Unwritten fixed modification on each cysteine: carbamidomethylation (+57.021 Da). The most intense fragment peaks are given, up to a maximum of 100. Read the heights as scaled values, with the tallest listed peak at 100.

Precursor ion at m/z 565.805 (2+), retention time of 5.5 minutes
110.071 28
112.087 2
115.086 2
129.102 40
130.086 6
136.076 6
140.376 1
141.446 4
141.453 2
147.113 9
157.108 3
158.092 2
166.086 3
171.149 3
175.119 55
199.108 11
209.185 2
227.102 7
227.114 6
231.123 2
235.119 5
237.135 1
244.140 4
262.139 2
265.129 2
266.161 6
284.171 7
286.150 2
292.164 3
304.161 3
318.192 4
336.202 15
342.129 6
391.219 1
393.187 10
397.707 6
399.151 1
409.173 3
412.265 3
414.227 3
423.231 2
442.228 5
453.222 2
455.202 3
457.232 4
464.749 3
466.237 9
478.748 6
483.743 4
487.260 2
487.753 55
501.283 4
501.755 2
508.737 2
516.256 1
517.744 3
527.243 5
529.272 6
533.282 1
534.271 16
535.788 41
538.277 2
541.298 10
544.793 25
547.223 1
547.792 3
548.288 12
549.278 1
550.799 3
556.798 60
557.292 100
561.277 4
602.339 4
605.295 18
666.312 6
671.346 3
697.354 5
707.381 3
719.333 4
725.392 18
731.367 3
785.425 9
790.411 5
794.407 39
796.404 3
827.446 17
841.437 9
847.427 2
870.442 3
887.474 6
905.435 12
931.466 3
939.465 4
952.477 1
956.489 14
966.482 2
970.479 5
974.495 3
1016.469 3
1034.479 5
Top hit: SRGVEAARER, secure
Modifications: none
Formula: C44H79N19O16
Calculated mass: 1129.5952 Da
Bond coverage: 5 of 9
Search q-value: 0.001
Protein match: Glucose-6-phosphate isomerase (GPI, P06744)
Position in protein: 74-83
Stretches of unproven order: S1-R2, G3-E5
Peak identities: [(557.292, "parent-NH3 2+"), (556.798, "parent-H2O 2+"), (175.119, "y1"), (827.446, "b8"), (956.489, "b9"), (227.114, "b2-NH3"), (887.474, "y8"), (478.748, "b9 2+"), (529.272, "b5"), (244.140, "b2"), (602.339, "y5"), (939.465, "b9-NH3"), (870.442, "y8-NH3"), (671.346, "b7"), (157.108, "y1-H2O"), (304.161, "y2"), (414.227, "b8 2+"), (286.150, "y2-H2O"), (158.092, "y1-NH3"), (112.087, "immonium R-NH3")]

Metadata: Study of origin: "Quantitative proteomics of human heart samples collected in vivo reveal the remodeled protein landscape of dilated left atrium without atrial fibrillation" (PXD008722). The analysed material came from Homo sapiens. Sample conditions: material: right atrium biopsy; clinical group: mitral valve regurgitation; fraction: 4. Digestion: trypsin. The peptide ions were fragmented by HCD; the mass spectrometer was Q Exactive.